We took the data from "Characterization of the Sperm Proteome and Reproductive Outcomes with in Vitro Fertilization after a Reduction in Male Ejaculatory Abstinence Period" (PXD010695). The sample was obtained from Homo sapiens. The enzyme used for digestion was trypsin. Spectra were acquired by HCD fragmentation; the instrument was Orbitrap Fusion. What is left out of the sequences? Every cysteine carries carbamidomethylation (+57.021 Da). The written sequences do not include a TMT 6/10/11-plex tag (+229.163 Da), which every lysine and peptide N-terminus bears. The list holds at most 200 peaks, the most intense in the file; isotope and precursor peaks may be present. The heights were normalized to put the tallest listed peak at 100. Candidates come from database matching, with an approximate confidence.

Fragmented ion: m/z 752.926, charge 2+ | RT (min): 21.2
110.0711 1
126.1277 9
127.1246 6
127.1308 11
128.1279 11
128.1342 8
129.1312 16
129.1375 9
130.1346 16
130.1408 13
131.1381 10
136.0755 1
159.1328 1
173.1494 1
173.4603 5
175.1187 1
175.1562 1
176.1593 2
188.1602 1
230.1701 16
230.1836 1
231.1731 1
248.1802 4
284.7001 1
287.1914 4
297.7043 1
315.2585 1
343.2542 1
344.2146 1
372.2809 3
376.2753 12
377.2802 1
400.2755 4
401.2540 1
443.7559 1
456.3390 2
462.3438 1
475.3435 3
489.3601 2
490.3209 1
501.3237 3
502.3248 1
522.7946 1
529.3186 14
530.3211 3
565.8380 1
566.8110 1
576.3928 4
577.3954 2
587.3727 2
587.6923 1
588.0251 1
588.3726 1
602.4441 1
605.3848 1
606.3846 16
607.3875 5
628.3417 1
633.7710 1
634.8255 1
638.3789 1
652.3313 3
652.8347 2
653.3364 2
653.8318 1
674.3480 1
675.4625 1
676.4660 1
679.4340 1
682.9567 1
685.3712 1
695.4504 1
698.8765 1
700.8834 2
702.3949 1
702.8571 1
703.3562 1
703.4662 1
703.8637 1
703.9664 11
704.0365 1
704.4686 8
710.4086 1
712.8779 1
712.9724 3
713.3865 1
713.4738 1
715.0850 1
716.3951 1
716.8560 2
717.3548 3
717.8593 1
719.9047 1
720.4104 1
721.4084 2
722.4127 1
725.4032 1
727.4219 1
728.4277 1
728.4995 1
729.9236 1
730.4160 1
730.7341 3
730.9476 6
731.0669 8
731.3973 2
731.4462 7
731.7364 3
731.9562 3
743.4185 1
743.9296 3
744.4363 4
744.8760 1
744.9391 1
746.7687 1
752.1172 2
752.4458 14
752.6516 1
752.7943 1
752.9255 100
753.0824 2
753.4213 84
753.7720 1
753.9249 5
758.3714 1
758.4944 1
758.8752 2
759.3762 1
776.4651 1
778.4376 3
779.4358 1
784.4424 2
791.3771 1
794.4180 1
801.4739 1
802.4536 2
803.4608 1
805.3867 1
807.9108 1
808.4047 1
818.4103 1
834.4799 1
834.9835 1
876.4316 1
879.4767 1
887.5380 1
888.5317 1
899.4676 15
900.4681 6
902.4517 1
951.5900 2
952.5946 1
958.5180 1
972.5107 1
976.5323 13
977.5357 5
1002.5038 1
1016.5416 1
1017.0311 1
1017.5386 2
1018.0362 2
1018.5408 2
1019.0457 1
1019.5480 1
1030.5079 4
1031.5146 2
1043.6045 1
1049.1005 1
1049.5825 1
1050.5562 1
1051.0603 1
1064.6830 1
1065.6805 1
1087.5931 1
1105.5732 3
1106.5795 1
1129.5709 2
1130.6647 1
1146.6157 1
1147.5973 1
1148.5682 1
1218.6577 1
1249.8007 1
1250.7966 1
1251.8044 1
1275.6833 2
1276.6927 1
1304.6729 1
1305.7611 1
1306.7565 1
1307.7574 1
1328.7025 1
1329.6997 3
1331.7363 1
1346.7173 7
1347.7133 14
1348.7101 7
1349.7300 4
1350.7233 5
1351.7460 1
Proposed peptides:
* GIEPTGN[Deamidated]MVK: secure
PTMs: deamidation on N7
Molecular formula: C60[13C]8H115N13[15N]2O20S
Calculated monoisotopic mass: 1503.8373 Da
Explained intensity: 64%
Order taken from the database: none
Fragment annotation: [(376.2753, "y_1+"), (475.3435, "y_2+"), (606.3846, "y_3+"), (721.4084, "y_4+"), (778.4376, "y_5+"), (879.4767, "y_6+"), (976.5323, "y_7+"), (1105.5732, "y_8+"), (1218.6577, "y_9+"), (287.1914, "b_1+"), (400.2755, "b_2+"), (529.3186, "b_3+"), (727.4219, "b_5+"), (784.4424, "b_6+"), (899.4676, "b_7+"), (1030.5079, "b_8+"), (1129.5709, "b_9+"), (588.3726, "y_3-H2O+"), (958.5180, "y_7-H2O+"), (372.2809, "a_2+"), (501.3237, "a_3+"), (752.9255, "precursor++"), (230.1701, "intact tag"), (126.1277, "tag reporter"), (127.1246, "tag reporter"), (127.1308, "tag reporter"), (128.1279, "tag reporter"), (128.1342, "tag reporter"), (129.1312, "tag reporter"), (129.1375, "tag reporter"), (130.1346, "tag reporter"), (130.1408, "tag reporter"), (131.1381, "tag reporter"), (231.1731, "intact tag isotope"), (377.2802, "y_1+ isotope"), (502.3248, "a_3+ isotope"), (530.3211, "b_3+ isotope"), (607.3875, "y_3+ isotope"), (722.4127, "y_4+ isotope"), (728.4277, "b_5+ isotope"), (753.4213, "precursor++ isotope"), (753.9249, "precursor++ 2nd isotope"), (779.4358, "y_5+ isotope"), (900.4681, "b_7+ isotope"), (977.5357, "y_7+ isotope"), (1031.5146, "b_8+ isotope"), (1106.5795, "y_8+ isotope")]